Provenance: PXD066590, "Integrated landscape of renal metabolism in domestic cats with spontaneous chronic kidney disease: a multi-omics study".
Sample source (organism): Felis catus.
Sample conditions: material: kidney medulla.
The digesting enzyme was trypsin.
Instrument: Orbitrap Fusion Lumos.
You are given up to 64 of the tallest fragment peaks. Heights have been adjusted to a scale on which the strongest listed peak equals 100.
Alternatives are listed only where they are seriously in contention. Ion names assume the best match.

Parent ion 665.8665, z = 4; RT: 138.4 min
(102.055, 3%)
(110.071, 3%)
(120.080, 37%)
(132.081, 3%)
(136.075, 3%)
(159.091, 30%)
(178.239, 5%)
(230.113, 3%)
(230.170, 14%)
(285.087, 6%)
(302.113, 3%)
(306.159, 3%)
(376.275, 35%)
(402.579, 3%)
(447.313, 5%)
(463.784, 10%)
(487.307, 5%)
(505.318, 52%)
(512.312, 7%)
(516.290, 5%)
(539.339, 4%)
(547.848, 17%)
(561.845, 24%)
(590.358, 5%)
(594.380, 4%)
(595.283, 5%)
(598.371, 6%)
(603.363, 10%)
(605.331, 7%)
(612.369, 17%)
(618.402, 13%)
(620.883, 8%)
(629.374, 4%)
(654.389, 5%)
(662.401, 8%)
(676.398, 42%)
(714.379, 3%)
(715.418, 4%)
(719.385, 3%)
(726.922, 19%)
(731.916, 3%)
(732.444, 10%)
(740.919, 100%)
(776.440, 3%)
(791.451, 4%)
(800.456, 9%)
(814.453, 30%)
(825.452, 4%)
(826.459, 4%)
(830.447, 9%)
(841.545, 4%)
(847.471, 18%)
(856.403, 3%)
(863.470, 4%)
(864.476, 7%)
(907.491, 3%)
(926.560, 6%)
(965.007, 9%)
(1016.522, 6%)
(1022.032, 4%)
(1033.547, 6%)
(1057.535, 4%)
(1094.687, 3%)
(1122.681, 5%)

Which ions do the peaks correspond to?
mz,ion
740.919,b11^2+
505.318,y2
676.398,b10^2+
120.080,Imm-F
376.275,y1
814.453,b12^2+
159.091,Imm-W
561.845,b8^2+
847.471,y5
612.369,b9^2+
230.170,intact tag
618.402,y3
463.784,b6^2+
732.444,y4
603.363,b9-H2O^2+
830.447,y5-NH3
965.007,b14^2+
512.312,b7^2+
926.560,b6
1016.522,y6-NH3
1033.547,y6
1122.681,b8
487.307,y2-H2O
1022.032,b15^2+
715.418,y4-NH3
302.113,int WD
102.055,Imm-E
907.491,b13^2+
1094.687,a8
230.113,int TQ
731.916,b11-H2O^2+

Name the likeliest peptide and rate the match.
* (+229.16)-LREQIGPVTQEFWDNLEK(+229.16) | very high

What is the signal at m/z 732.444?
The signal at m/z 732.444 corresponds to y4, namely the last 4 residues (NLEK), charge 1+.

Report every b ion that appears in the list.
b6, b7, b8, b9, b10, b11, b12, b13, b14 and b15.